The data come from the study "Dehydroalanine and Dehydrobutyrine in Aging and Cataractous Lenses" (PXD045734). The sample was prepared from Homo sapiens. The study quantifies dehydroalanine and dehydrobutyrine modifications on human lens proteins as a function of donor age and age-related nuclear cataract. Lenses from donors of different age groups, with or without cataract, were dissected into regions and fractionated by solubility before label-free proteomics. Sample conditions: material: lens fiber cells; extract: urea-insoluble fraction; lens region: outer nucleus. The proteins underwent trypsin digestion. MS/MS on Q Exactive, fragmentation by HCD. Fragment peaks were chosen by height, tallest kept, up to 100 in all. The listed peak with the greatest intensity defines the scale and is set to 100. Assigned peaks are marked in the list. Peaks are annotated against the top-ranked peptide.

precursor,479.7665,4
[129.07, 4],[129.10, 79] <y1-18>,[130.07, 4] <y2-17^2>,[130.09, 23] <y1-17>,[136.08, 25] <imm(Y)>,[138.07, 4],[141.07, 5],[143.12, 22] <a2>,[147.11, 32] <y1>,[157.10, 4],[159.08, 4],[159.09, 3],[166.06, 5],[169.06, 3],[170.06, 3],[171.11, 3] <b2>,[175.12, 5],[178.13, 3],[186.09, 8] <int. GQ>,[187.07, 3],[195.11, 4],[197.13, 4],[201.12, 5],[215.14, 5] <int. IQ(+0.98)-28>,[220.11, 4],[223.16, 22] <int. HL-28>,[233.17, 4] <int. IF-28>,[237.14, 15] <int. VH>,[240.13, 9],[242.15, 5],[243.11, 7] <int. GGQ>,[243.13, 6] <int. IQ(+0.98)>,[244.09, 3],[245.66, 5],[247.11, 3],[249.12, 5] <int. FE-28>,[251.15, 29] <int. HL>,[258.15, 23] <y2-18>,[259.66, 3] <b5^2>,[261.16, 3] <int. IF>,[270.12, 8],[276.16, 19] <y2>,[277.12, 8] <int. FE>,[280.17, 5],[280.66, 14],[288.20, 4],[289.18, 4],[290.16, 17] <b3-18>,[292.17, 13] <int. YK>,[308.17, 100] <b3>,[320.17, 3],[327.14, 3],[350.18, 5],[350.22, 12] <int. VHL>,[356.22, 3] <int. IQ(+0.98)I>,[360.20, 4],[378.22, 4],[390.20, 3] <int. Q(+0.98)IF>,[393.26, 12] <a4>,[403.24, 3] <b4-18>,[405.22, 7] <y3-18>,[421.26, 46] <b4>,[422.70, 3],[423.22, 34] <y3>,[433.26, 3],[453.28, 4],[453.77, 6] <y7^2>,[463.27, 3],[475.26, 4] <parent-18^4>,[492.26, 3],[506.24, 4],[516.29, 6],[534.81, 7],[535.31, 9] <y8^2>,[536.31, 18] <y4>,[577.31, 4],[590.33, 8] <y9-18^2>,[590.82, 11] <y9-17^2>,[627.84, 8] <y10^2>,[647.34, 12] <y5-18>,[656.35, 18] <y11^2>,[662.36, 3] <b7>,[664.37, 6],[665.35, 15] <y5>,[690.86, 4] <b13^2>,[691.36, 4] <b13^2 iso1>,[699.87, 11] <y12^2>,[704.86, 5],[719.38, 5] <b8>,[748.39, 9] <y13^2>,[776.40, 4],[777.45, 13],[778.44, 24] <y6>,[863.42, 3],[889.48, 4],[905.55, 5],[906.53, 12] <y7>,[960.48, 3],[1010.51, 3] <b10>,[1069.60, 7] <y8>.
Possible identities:
- AVHLPSGGQYKIQ(+0.98)IFEK (85%)
- AVHLPSGGQ(+0.98)YKIQIFEK (10%)
Chemical formula: C89H138N22O25
Theoretical neutral mass: 1915.0203 Da
Precursor mass error: +8.6 ppm
Share of listed intensity explained: 78%
Protein match: Gamma-crystallin S (CRYGS, P22914)
Protein positions: 85-101
Organism: Homo sapiens
Measured neutral mass: 1915.037 Da